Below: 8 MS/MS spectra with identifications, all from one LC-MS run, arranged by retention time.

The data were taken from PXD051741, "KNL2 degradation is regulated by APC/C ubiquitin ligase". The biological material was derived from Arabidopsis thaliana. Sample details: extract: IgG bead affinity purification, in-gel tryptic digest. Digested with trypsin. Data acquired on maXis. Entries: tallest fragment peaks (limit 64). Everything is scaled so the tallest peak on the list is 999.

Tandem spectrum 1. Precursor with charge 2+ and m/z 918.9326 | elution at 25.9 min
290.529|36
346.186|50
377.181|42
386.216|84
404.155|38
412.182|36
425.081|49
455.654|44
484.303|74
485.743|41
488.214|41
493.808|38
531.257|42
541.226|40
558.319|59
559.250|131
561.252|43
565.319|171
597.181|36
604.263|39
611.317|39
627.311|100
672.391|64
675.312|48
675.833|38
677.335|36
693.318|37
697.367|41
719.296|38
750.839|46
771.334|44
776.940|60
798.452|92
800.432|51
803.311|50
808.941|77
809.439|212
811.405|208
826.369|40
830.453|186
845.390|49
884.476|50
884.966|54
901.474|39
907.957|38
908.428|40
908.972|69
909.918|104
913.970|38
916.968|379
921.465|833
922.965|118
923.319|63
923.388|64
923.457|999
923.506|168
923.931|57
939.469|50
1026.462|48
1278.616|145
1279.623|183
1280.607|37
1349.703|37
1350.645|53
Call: FPDQAPNQQPSGPSPNR 90%
Calculated mass: 1835.8551 Da | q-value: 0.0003 | Order not fixed by the main ion series: P2-Q4, P6-Q8, P10-S11, G12-S14, P15-R17
Annotated peaks:
921.465: y9-H2O
811.405: y8
1279.623: y12+i
1278.616: y12
559.250: b5
909.918: precursor-H2O²⁺
627.311: y6
386.216: y3
939.469: y9
845.390: y16²⁺
1026.462: b9
531.257: a5
488.214: b4
412.182: int(PDQA)

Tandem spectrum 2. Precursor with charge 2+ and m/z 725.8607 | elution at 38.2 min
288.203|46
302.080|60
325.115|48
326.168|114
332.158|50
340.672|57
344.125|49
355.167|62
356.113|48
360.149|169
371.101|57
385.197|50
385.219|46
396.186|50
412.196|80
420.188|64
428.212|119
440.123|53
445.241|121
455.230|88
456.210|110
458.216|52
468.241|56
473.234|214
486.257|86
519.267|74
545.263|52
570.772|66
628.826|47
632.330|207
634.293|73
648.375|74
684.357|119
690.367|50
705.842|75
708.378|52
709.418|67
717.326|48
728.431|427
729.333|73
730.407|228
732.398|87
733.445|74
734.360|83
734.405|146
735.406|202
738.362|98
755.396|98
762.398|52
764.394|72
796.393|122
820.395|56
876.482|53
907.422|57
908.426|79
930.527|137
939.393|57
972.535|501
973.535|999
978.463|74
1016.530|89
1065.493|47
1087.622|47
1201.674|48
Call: GQDGYSIVDLQQK 90%
Calculated mass: 1449.7100 Da | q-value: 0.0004 | Order not fixed by the main ion series: G1-Y5, S6-I7, D9-K13
Annotated peaks:
730.407: y6
930.527: y8
820.395: b8
385.219: y3-H2O

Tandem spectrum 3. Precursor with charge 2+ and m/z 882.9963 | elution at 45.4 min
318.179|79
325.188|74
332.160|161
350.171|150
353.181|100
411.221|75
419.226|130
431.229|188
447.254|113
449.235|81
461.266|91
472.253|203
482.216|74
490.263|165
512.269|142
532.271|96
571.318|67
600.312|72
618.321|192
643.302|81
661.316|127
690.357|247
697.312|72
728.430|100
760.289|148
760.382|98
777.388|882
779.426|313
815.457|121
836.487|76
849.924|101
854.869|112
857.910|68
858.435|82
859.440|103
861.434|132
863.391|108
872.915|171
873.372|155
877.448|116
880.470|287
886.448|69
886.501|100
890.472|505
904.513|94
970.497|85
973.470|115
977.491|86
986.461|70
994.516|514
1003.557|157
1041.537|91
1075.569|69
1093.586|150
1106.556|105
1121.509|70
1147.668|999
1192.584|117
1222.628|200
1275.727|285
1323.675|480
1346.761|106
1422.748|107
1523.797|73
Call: GLFTAQPTLSTLYKPK 90%
Calculated mass: 1763.9822 Da | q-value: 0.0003 | Order not fixed by the main ion series: G1-F3, P7-L9, S10-K16
Annotated peaks:
1147.668: y10
1275.727: y11
472.253: b5-H2O
618.321: b6
490.263: b5
419.226: b4
1346.761: y12
318.179: b3
836.487: y7
600.312: b6-H2O

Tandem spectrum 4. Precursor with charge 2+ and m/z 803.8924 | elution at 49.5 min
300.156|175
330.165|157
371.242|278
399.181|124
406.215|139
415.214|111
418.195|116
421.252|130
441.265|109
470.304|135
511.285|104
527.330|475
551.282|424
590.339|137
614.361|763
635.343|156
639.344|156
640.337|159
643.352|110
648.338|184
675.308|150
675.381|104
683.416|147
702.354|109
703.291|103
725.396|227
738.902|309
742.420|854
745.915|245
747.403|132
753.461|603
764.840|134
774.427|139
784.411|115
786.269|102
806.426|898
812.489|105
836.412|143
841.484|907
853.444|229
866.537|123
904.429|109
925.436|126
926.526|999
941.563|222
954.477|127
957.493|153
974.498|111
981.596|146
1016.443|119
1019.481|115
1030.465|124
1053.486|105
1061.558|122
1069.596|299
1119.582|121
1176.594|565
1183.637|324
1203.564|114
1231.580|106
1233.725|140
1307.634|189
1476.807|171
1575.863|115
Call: GELMGGSDIVLEMQK 90%
Calculated mass: 1605.7742 Da | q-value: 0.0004 | Order not fixed by the main ion series: G1-L3, G6-I9, L11-E12, M13-K15
Annotated peaks:
1176.594: y11
551.282: y10-H2O²⁺
1307.634: y12
648.338: y5
300.156: b3
957.493: y8-H2O
406.215: y3
747.403: y6
1119.582: y10
702.354: y13-NH3²⁺

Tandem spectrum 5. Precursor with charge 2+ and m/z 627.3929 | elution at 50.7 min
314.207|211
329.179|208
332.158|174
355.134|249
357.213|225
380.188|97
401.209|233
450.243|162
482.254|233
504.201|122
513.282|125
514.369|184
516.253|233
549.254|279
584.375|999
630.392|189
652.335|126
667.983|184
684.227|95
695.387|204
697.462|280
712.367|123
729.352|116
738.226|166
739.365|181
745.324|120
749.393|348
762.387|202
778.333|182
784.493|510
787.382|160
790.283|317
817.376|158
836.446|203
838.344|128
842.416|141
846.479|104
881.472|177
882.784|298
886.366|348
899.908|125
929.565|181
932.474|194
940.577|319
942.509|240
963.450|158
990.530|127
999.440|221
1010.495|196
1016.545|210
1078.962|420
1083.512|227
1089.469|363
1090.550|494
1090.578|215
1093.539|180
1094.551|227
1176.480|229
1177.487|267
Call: TLVGVSLPIQVK 90%
Calculated mass: 1252.7755 Da | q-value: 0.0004 | Order not fixed by the main ion series: T1-V3, G4-V5, P8-K12
Annotated peaks:
584.375: y5
784.493: y7
940.577: y9
697.462: y6
357.213: y3-NH3
314.207: b3

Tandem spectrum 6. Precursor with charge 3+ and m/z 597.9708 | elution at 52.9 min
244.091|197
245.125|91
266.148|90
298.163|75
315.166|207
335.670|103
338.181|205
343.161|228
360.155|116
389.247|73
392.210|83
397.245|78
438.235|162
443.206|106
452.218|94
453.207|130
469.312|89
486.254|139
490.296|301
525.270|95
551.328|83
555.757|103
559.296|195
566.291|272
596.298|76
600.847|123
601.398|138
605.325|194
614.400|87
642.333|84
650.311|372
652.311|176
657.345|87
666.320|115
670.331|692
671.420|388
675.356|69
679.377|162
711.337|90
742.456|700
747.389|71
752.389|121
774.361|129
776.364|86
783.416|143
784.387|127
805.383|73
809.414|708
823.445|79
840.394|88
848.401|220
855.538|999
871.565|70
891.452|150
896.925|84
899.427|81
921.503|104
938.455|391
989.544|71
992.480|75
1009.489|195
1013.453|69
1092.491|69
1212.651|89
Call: HTVFGQIAEGFDTLTR 99%
Calculated mass: 1790.8951 Da | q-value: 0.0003 | Order not fixed by the main ion series: H1-V3, F4-Q6, L14-R16
Annotated peaks:
809.414: y7
670.331: b6
938.455: y8
490.296: y4
338.181: b3
1009.489: y9
605.325: y5
652.311: b6-H2O
783.416: b7
752.389: y6
335.670: b6²⁺
642.333: a6
392.210: b7²⁺
992.480: y9-NH3
389.247: y3

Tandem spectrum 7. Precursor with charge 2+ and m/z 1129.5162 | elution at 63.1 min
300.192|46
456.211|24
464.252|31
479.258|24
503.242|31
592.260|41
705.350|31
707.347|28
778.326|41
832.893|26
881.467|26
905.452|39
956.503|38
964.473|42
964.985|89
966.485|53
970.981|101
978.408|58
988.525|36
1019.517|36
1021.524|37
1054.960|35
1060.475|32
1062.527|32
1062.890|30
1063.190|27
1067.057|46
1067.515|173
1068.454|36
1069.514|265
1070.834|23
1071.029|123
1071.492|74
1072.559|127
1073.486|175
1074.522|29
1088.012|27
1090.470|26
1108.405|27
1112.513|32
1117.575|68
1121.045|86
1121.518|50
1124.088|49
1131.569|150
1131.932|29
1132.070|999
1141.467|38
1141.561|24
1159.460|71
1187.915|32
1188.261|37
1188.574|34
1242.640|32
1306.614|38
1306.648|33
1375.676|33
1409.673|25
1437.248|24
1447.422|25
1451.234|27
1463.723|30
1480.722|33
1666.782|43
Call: AEDYLGEAEYETGNVIEDLK 90%
Calculated mass: 2257.0274 Da | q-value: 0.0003 | Order not fixed by the main ion series: A1-L5, G6-E7, T12-K20
Annotated peaks:
1117.575: y10
978.408: b9
1666.782: y15
778.326: b7
592.260: b5
1141.467: b10
988.525: y9
1480.722: y13
705.350: y12²⁺
1409.673: y12

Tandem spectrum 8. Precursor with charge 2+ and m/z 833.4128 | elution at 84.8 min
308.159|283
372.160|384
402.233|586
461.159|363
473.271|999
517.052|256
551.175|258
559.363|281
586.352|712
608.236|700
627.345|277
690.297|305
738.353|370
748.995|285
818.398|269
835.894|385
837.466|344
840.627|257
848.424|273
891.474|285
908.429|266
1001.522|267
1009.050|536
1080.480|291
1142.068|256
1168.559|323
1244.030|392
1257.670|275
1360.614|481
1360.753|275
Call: DMVDFMDLLLAPASK 90%
Calculated mass: 1664.8154 Da | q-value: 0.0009 | Order not fixed by the main ion series: D1-F5, M6-L9, P12-K15
Annotated peaks:
473.271: y5
586.352: y6
608.236: b5
402.233: y4
1080.480: b9